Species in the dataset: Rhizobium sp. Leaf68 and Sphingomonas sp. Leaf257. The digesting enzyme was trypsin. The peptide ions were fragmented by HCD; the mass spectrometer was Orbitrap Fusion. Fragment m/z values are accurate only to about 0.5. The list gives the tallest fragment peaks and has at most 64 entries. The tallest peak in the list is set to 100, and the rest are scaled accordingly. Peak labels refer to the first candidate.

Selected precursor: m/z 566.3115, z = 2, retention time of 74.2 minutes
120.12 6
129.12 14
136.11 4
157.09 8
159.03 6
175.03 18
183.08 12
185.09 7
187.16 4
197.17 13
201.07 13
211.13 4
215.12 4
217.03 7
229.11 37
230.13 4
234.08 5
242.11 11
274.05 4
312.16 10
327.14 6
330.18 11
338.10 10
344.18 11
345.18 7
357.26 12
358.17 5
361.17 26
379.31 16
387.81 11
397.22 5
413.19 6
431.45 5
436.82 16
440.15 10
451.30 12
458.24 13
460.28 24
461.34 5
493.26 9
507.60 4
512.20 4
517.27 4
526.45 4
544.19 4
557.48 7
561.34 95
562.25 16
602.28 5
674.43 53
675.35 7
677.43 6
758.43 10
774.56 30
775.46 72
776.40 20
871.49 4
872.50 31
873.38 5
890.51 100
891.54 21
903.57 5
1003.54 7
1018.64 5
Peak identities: 890.51 = y7, 561.34 = y4, 775.46 = y6, 674.43 = y5, 361.17 = y2, 460.28 = y3, 891.54 = y7 isotope, 776.40 = y6 isotope, 175.03 = y1, 379.31 = y6-H2O 2+, 436.82 = y7-H2O 2+, 562.25 = y4 isotope, 129.12 = b2, 458.24 = b5, 357.26 = b4, 344.18 = y2-NH3, 242.11 = b3, 758.43 = y6-NH3, 440.15 = b5-H2O, 493.26 = y8-H2O 2+, 157.09 = y1-H2O, 1003.54 = y8, 557.48 = prec-H2O 2+, 675.35 = y5 isotope, 159.03 = W immonium, 461.34 = y3 isotope
Proposed sequence: GAIDTLTVWR (confidence 99%)
Modified residues: none | Monoisotopic mass: 1130.6084 Da | Mass error: +0.0 ppm | Precursor neutral mass: 1130.608 Da | Order taken from the database: G1-A2